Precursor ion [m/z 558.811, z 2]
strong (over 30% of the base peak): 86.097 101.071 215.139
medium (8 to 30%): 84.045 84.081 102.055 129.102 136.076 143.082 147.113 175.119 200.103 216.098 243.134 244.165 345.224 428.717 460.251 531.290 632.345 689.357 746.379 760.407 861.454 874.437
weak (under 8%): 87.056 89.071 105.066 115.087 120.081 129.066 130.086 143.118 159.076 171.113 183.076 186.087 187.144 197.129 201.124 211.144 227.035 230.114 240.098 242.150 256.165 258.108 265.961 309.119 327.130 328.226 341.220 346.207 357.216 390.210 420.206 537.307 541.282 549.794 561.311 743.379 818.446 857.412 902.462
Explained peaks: 175.12 = y1 +R, 390.21 = y3 +SQ, 561.31 = y4 +K[Carbamyl], 632.35 = y5 +A, 760.41 = y6 +Q, 861.45 = y7 +T, 143.08 = b2 +AA, 256.17 = b3 +L, 357.22 = b4 +T, 743.38 = y6-17, 115.09 = a2, 84.05 = imm. Q-17, 86.10 = imm. L/I, 101.07 = imm. Q
Suggested sequence: AALTQAK[Carbamyl]SQR 0.90
Calculated monoisotopic mass: 1115.6047 Da
Bond coverage: 7 of 9
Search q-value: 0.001
Protein match: Splicing factor 45 (RBM17, Q96I25)
Position in protein: 35-44
Taxon: Homo sapiens
Observed mass: 1115.607 Da
Residues the ladder does not order: S8-Q9

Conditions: The specimen is from Homo sapiens. The peptides come from proteins digested with trypsin. Measured on Q Exactive HF (HCD).